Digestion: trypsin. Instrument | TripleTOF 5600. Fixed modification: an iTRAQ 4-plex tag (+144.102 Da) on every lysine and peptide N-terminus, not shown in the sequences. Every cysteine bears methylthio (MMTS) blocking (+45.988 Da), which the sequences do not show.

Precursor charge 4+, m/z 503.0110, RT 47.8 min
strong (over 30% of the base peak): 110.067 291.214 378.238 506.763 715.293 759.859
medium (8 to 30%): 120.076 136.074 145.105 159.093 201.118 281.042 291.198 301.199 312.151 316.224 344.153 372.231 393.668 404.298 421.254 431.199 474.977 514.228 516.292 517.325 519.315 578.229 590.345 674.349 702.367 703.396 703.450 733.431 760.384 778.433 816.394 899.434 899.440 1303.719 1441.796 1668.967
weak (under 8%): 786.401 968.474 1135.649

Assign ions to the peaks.
imm(Y) 136.074 | y1 291.214 | b6++ 393.668 | b3 431.199 | b4 578.229 | b5 715.293 | b12++ 759.859 | b13++ 816.394

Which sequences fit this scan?
DNGM[Oxidation]HALIIYDDLSK
Confidence in the match: very high

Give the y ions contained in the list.
y1.

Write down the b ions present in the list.
b3, b4, b5, b6, b12 and b13.

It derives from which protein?
ATP synthase subunit alpha, mitochondrial (ATPA, P92549), residues 262 to 276; it is shared, with other genes numbering 6.